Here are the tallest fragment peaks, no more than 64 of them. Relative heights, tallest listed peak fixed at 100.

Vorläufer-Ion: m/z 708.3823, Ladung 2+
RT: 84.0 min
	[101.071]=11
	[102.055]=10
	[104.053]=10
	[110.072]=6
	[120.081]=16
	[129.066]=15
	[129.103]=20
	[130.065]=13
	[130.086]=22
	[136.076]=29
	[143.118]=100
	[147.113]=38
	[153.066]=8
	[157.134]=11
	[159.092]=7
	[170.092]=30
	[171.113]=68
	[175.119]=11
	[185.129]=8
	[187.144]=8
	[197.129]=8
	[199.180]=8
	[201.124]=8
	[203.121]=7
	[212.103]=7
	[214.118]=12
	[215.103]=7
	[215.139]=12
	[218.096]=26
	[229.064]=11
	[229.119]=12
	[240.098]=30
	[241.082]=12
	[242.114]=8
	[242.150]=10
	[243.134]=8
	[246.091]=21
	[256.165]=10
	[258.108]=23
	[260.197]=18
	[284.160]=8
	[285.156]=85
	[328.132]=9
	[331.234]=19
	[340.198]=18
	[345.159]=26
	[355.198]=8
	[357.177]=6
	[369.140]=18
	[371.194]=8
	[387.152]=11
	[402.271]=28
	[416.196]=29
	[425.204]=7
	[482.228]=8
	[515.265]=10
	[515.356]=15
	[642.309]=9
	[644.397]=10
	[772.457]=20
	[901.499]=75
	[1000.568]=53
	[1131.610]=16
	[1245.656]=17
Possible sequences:
* AVNMVEQEIAAIK, probability 99%
Modified residues: none; Molecular formula: C61H106N16O20S; Calculated monoisotopic mass: 1414.7490 Da; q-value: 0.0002; Precursor neutral mass: 1414.750 Da
Assigned peaks: 147.113 y1 | 260.197 y2 | 331.234 y3 | 402.271 y4 | 515.356 y5 | 644.397 y6 | 772.457 y7 | 901.499 y8 | 1000.568 y9 | 1131.610 y10 | 1245.656 y11 | 171.113 b2 | 285.156 b3 | 416.196 b4 | 515.265 b5 | 129.103 y1-18 | 130.086 y1-17 | 143.118 a2 | 157.134 int(IA-28) | 185.129 int(IA) | 201.124 int(VE-28) | 214.118 int(VN) | 215.139 int(EI-28) | 218.096 int(NM-28) | 229.119 int(VE) | 240.098 int(EQ-18) | 243.134 int(EI) | 246.091 int(NM) | 256.165 int(IAA) | 258.108 int(EQ) | 345.159 int(VNM) | 357.177 int(VEQ) | 369.140 int(EQE-18) | 371.194 int(QEI) | 387.152 int(EQE) | 101.071 imm Q | 102.055 imm E | 104.053 imm M

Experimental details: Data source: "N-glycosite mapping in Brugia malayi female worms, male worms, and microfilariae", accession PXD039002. organism=Brugia malayi. Recorded for this sample: material: microfilariae; time: microfilariae; treatment: PNGase F deglycosylation in 18O water; extract: total tryptic peptides (no enrichment). Digestion: trypsin. Spectra were acquired by HCD fragmentation; the instrument was Q Exactive.